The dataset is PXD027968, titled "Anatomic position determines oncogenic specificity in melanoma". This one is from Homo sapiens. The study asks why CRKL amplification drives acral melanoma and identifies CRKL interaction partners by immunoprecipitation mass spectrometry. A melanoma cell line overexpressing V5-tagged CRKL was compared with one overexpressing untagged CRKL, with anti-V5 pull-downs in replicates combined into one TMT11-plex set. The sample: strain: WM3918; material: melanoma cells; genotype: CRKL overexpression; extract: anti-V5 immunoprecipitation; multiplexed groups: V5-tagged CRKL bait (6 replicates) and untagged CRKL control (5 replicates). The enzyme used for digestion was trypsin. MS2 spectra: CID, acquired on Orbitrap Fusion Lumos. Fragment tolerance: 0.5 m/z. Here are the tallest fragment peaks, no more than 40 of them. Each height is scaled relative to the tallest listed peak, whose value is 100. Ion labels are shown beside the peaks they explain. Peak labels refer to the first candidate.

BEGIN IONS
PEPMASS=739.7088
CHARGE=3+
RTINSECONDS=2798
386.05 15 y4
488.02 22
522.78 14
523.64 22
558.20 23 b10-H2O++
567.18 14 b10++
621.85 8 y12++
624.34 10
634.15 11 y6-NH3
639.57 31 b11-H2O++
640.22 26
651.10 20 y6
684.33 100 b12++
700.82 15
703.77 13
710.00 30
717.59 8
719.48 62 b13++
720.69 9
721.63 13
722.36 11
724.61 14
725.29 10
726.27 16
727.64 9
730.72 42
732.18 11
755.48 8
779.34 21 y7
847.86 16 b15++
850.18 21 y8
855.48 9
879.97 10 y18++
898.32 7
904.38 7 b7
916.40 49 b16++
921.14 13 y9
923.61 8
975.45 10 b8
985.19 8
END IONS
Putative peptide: [TMT6plex]-TQSSASLAASYAAQQHPQAA (90%)
Mods: a TMT 6/10/11-plex tag on the N-terminus
Calculated monoisotopic mass: 2216.1025 Da
Precursor mass error: +0.9 ppm
Cleavages seen: 10 of 19
Protein's organism: Homo sapiens
Precursor neutral mass: 2216.105 Da
Specificity: one end was not made by the enzyme
Order taken from the database: T1-Q2, S3-L7, A9-S10, P17-A20